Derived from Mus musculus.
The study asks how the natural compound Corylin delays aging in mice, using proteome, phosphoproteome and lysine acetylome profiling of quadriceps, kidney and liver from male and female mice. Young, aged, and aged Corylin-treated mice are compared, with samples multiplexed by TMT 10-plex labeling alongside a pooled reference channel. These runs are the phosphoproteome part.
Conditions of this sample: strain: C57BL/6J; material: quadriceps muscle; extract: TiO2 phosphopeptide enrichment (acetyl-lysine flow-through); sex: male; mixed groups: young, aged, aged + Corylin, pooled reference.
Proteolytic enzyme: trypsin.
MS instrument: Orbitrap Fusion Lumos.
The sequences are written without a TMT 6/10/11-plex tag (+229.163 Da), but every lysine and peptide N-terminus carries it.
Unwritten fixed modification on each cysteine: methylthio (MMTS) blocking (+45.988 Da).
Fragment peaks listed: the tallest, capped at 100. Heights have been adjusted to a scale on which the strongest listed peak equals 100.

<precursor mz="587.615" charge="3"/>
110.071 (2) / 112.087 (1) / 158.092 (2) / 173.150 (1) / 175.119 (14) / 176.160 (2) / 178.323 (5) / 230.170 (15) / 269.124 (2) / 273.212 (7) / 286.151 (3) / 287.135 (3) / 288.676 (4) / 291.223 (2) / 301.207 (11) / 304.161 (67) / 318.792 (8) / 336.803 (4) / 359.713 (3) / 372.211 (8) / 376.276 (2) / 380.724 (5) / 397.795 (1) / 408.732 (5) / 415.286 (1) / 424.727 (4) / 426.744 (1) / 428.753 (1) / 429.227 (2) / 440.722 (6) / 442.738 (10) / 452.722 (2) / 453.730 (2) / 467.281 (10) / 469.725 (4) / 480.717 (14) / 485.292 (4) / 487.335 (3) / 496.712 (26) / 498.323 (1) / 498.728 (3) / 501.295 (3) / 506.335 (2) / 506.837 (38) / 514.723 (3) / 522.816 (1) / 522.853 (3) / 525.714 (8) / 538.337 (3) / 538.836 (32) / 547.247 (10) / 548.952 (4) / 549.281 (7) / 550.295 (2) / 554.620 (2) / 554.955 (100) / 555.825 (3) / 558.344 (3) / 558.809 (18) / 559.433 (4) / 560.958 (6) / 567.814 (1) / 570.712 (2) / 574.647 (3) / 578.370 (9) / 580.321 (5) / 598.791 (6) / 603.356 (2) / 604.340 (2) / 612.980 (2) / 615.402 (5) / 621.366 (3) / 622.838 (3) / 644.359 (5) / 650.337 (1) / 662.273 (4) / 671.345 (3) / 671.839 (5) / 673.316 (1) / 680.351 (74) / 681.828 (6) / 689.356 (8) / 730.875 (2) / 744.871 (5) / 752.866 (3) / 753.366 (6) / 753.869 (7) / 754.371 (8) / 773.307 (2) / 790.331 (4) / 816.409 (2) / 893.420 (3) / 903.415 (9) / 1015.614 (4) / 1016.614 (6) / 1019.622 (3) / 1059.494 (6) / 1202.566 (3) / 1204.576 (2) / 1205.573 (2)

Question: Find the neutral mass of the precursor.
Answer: 1759.823 Da, calculated as (m/z − 1.00728) × 3.

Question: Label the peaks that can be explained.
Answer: y1 +R (175.12) | y2 +E (304.16) | y4 +QD (547.25) | y5 +D (662.27) | y6 +Q (790.33) | y7 +L (903.42) | y9(2+) +HR (598.79) | b1 +A (301.21) | y1-NH3 (158.09) | y2-H2O (286.15) | y2-NH3 (287.14) | y6-NH3 (773.31) | y11-H3PO4(2+) (681.83) | b3-H3PO4 (467.28) | b4-H3PO4 (604.34) | b5-H3PO4(2+) (380.72) | b7-H3PO4(2+) (501.30) | b8-H3PO4(2+) (558.81) | b9-H3PO4(2+) (622.84) | b10-H3PO4(2+) (680.35) | b11-H3PO4(2+) (744.87) | a1 (273.21) | prec-H3PO4(3+) (554.96) | imm H (110.07) | imm R-NH3 (112.09) | whole tag (230.17)

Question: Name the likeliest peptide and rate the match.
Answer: APS[Phospho]HRLQDQDER - 0.99

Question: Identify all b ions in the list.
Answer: b1.

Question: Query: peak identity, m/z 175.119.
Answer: m/z 175.119 represents y1, namely the last residue (R), charge 1+.